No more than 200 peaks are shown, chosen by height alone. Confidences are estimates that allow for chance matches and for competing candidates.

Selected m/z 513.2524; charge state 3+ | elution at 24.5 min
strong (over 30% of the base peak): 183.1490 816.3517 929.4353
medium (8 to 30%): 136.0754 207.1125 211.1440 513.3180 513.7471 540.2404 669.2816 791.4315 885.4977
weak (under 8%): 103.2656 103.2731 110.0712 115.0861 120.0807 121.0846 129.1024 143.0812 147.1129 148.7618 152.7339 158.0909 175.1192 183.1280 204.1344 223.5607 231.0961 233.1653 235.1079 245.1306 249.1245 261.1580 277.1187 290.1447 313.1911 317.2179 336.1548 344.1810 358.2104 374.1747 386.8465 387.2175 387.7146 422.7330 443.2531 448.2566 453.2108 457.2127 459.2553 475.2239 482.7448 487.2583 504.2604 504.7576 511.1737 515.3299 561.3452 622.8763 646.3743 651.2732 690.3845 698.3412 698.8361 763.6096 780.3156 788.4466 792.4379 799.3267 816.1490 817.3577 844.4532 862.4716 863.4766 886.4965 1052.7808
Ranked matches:
#1 AADEEHPAAMGLLGR, 90%
Mods: none
Formula: C64H104N20O22S
Theoretical neutral mass: 1536.7355 Da
Bond coverage: 6 of 14
Species: Akkermansia muciniphila
Marked peaks:
885.4977 y9+
175.1192 y1+
115.0861 a2+
698.3412 y13++
110.0712 imm. H
886.4965 y9+ M+1
143.0812 b2+
515.3299 y5+
788.4466 y8+
443.2531 y9++
646.3743 y6+
158.0909 y1-NH3+
Probably co-isolated: YATEIMLGK [z=2] - y1+ 147.1129, y2+ 204.1344, b2+ 235.1079, y3+ 317.2179, b3+ 336.1548, y4+ 448.2566, y5+ 561.3452, y6+ 690.3845, y7+ 791.4315, y8+ 862.4716

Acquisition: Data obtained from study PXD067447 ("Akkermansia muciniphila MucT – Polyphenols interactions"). Taxon: Akkermansia muciniphila ATCC BAA-835. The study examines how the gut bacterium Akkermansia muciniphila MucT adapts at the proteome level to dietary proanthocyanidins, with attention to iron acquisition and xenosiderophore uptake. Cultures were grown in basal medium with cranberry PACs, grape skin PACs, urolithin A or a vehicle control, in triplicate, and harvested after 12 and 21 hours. Recorded for this sample: strain: MucT (ATCC BAA-835); material: cells; medium: basal medium; treatment: vehicle control; time: 21 h. The protein sample was treated with trypsin for digestion. How were the spectra acquired? On Orbitrap Exploris 480, using HCD.